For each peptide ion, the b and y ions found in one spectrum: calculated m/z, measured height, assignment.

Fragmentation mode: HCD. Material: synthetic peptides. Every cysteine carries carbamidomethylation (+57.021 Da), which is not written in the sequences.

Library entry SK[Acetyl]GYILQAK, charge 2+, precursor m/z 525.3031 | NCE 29
<147.113, 140> <y1>
<218.150, 90> <y2>
<230.150, 20> <y4^2>
<258.145, 440> <b2>
<315.166, 150> <b3>
<346.208, 90> <y3>
<459.293, 150> <y4>
<478.230, 40> <b4>
<481.787, 80> <y8^2>
<572.377, 120> <y5>
<591.314, 20> <b5>
<735.440, 80> <y6>
<792.461, 999> <y7>
<832.456, 50> <b7>

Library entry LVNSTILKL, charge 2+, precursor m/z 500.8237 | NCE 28
<132.102, 30> <y1>
<213.160, 470> <b2>
<260.197, 210> <y2>
<327.203, 70> <b3>
<373.281, 120> <y3>
<394.747, 20> <y7^2>
<414.235, 20> <b4>
<435.276, 20> <b8^2>
<444.282, 20> <y8^2>
<486.365, 50> <y4>
<515.282, 20> <b5>
<587.413, 70> <y5>
<628.366, 40> <b6>
<674.445, 140> <y6>
<741.451, 20> <b7>
<788.488, 999> <y7>
<869.545, 10> <b8>
<887.556, 150> <y8>

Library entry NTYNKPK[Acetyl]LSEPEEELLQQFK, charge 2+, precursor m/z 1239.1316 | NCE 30
<216.098, 619> <b2>
<294.181, 400> <y2>
<379.161, 529> <b3>
<422.240, 470> <y3>
<493.204, 559> <b4>
<550.298, 609> <y4>
<621.299, 220> <b5>
<663.382, 529> <y5>
<718.352, 90> <b6>
<776.466, 310> <y6>
<786.881, 50> <b13^2>
<851.402, 270> <b14^2>
<888.457, 260> <b7>
<905.509, 220> <y7>
<907.944, 70> <b15^2>
<928.986, 270> <y15^2>
<993.033, 420> <y16^2>
<1001.541, 500> <b8>
<1034.552, 150> <y8>
<1050.055, 170> <y17^2>
<1088.573, 210> <b9>
<1131.586, 230> <y18^2>
<1217.616, 669> <b10>
<1260.647, 999> <y10>
<1389.690, 250> <y11>
<1476.722, 519> <y12>
<1589.806, 200> <y13>
<1856.964, 809> <y15>

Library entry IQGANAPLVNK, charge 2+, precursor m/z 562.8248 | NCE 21
<147.113, 20> <y1>
<242.150, 619> <b2>
<261.156, 110> <y2>
<299.171, 60> <b3>
<360.224, 30> <y3>
<370.208, 70> <b4>
<484.251, 30> <b5>
<506.283, 280> <y10^2>
<555.289, 60> <b6>
<570.361, 160> <y5>
<641.398, 70> <y6>
<755.441, 140> <y7>
<765.425, 20> <b8>
<826.478, 50> <y8>
<864.494, 50> <b9>
<883.500, 999> <y9>
<1011.558, 20> <y10>